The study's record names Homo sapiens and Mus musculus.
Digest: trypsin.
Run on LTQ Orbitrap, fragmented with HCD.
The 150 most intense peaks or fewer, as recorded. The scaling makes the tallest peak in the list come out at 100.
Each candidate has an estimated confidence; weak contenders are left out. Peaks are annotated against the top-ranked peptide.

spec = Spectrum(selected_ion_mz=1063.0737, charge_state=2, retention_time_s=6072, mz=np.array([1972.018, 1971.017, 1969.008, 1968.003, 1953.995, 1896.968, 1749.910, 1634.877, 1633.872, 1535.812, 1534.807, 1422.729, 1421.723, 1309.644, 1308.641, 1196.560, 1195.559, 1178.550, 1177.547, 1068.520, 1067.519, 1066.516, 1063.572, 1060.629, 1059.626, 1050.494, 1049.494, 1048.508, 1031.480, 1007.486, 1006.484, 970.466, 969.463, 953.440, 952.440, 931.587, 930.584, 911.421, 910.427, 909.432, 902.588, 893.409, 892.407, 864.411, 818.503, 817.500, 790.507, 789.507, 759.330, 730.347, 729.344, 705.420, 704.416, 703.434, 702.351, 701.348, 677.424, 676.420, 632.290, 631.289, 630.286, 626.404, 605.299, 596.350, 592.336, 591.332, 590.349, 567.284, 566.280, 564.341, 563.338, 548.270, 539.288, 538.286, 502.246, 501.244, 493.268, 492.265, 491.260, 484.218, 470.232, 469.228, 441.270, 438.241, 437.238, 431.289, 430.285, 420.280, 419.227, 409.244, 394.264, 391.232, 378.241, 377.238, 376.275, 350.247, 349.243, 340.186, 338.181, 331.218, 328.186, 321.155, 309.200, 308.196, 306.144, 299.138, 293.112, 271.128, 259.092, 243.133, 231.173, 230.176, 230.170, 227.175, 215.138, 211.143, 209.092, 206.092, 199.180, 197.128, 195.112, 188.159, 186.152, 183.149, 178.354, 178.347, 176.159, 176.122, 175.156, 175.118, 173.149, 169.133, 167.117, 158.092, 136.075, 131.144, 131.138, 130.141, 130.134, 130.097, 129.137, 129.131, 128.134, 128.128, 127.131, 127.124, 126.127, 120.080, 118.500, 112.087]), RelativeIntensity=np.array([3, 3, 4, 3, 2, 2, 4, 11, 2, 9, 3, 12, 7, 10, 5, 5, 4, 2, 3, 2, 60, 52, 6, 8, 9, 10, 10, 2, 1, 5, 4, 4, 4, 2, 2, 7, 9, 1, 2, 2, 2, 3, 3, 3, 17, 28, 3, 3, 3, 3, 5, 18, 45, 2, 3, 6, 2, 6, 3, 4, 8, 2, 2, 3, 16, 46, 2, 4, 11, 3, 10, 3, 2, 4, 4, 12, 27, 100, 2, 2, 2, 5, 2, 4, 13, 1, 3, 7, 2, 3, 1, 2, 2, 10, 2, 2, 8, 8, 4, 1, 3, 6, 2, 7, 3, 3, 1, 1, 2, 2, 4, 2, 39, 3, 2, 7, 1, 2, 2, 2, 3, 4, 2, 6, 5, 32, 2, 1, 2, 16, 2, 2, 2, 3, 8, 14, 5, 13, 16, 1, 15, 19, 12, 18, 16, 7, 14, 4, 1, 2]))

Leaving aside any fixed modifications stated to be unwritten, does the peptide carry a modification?
Yes - a TMT 6/10/11-plex tag on the N-terminus.

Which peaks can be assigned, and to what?
175.118,y1 +R
338.181,y2 +Y
501.244,y3 +Y
630.286,y4 +E
759.330,y5 +E
969.463,y7 +PL
1066.516,y8 +P
1195.559,y9 +E
1308.641,y10 +L
1421.723,y11 +L
1534.807,y12 +I
1633.872,y13 +V
377.238,b1 +[+229.1629]-F
492.265,b2 +D
591.332,b3 +V
704.416,b4 +I
817.500,b5 +L
930.584,b6 +L
1059.626,b7 +E
158.092,y1-NH3
321.155,y2-NH3
484.218,y3-NH3
952.440,y7-NH3
1048.508,y8-H2O
1049.494,y8-NH3
1177.547,y9-H2O
349.243,a1
563.338,a3
676.420,a4
789.507,a5
902.588,a6
167.117,internal PP-CO
183.149,internal PL-CO
195.112,internal PP
199.180,internal IL-CO
211.143,internal PL
215.138,internal LE-CO
227.175,internal IL
243.133,internal LE
259.092,internal EE
293.112,internal EY
308.196,internal PPL
328.186,internal DVI
340.186,internal LEP
437.238,internal LEPP
441.270,internal DVIL
469.228,internal PLEE
566.280,internal PPLEE
632.290,internal PLEEY
729.344,internal PPLEEY
112.087,R-NH3 immonium
120.080,F immonium
136.075,Y immonium
230.170,intact tag
126.127,reporter
127.124,reporter
127.131,reporter
128.128,reporter
128.134,reporter
129.131,reporter
129.137,reporter
130.134,reporter
130.141,reporter
131.138,reporter
131.144,reporter
176.122,y1 isotope
231.173,intact tag isotope
309.200,internal PPL isotope
350.247,a1 isotope
378.241,b1 isotope
438.241,internal LEPP isotope
470.232,internal PLEE isotope
493.268,b2 isotope
502.246,y3 isotope
564.341,a3 isotope
567.284,internal PPLEE isotope
592.336,b3 isotope
631.289,y4 isotope
677.424,a4 isotope
705.420,b4 isotope
730.347,internal PPLEEY isotope
790.507,a5 isotope
818.503,b5 isotope
931.587,b6 isotope
953.440,y7-NH3 isotope
970.466,y7 isotope
1050.494,y8-NH3 isotope
1060.629,b7 isotope
1067.519,y8 isotope
1068.520,y8 2nd isotope
1178.550,y9-H2O isotope
1196.560,y9 isotope
1422.729,y11 isotope

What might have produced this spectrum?
  [+229.1629]-FDVILLEPPLEEYYR, probability 99%

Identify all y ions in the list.
y1, y2, y3, y4, y5, y7, y8, y9, y10, y11, y12 and y13.